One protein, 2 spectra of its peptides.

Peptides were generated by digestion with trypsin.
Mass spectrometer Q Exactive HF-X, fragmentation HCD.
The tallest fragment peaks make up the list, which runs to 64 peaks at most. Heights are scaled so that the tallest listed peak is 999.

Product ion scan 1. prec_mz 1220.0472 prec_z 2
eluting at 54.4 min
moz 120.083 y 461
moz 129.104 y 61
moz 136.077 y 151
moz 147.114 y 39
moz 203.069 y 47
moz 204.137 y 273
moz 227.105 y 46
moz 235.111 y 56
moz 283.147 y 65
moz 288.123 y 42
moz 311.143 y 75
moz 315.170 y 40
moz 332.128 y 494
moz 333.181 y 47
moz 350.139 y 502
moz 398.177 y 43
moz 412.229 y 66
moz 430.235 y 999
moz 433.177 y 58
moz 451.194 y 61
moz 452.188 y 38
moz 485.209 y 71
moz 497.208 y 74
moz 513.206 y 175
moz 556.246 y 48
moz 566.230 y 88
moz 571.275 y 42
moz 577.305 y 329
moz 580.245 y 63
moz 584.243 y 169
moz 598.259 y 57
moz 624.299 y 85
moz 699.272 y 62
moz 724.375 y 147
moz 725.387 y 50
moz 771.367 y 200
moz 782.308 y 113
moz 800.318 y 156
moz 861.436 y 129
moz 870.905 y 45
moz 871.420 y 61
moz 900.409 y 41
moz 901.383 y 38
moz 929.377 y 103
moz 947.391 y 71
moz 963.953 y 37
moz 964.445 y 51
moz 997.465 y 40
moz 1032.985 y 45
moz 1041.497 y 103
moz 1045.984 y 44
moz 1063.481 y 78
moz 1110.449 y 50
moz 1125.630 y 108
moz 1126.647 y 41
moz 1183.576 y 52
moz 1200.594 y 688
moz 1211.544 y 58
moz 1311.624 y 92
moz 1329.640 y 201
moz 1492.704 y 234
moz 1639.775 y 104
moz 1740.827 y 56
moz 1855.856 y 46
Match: DSFYADTFYEPNQHFFPEGK - high, 99%
Fragment ions:
ion	m/z
y1 +K	147.114
y2 +G	204.137
y3 +E	333.181
y4 +P	430.235
y5 +F	577.305
y6 +F	724.375
y7 +H	861.436
y10 +PNQ	1200.594
y11 +E	1329.640
y12 +Y	1492.704
y13 +F	1639.775
y14 +T	1740.827
y15 +D	1855.856
y16++ +A	963.953
b2 +DS	203.069
b3 +F	350.139
b4 +Y	513.206
b5 +A	584.243
b6 +D	699.272
b7 +T	800.318
b8 +F	947.391
b9 +Y	1110.449
y1-H2O	129.104
y3-H2O	315.170
y10-NH3	1183.576
y11-H2O	1311.624
b3-H2O	332.128
b5-H2O	566.230
b7-H2O	782.308
b8-H2O	929.377
a4	485.209
a5	556.246
parent-NH3++	1211.544
int. EP	227.105
int. SF	235.111
int. FY-CO	283.147
int. ADT	288.123
int. FY	311.143
int. SFY	398.177
int. FYAD	497.208
int. PNQHF	624.299
int. PNQHFF	771.367
immonium F	120.083
immonium Y	136.077

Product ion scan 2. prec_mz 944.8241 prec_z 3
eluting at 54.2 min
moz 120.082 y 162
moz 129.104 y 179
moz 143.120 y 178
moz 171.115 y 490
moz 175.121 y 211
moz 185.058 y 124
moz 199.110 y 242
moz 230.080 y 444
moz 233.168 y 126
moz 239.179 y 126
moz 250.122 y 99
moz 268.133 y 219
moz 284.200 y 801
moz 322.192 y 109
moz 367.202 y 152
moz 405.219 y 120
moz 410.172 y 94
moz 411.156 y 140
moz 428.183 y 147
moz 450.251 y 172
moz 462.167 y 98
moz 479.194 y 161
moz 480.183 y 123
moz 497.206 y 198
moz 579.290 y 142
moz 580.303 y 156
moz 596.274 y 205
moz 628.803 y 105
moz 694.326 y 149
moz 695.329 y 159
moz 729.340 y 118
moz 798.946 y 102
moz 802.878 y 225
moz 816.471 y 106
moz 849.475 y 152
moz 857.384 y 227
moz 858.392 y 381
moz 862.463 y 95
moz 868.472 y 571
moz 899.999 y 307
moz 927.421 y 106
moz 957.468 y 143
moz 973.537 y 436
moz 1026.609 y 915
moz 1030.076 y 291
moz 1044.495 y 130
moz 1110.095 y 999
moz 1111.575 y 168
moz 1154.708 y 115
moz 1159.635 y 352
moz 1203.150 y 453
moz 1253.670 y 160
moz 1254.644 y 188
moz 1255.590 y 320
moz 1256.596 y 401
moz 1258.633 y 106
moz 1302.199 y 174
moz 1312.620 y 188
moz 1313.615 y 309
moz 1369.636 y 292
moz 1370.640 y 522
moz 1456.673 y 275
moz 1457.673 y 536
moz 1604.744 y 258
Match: DNPTSVC(+57.02)LFTTAENQKPITNELIAR - high, 99%
Fragment ions:
ion	m/z
y1 +R	175.121
y7	816.471
y9 +PI	1026.609
y10 +K	1154.708
y14++	798.946
y15++ +T	849.475
y16++ +T	899.999
y17++ +F	973.537
y18++ +L	1030.076
y19++ +C(+57.02)	1110.095
y20++ +V	1159.635
y21++ +S	1203.150
y22++ +T	1253.670
y23++ +P	1302.199
y23+++	868.472
b2 +DN	230.080
b4 +PT	428.183
b4-H2O	410.172
b4-NH3	411.156
b5-H2O	497.206
b6-H2O	596.274
immonium F	120.082

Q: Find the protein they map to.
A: Cof-type HAD-IIB family hydrolase (RAK27_17355, A0AAW9K3S6, Carnobacterium maltaromaticum).

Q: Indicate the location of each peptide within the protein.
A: DSFYADTFYEPNQHFFPEGK (113-132), DNPTSVCLFTTAENQKPITNELIAR (145-169).

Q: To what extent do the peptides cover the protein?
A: The covered part amounts to 45 of 270 residues (17%).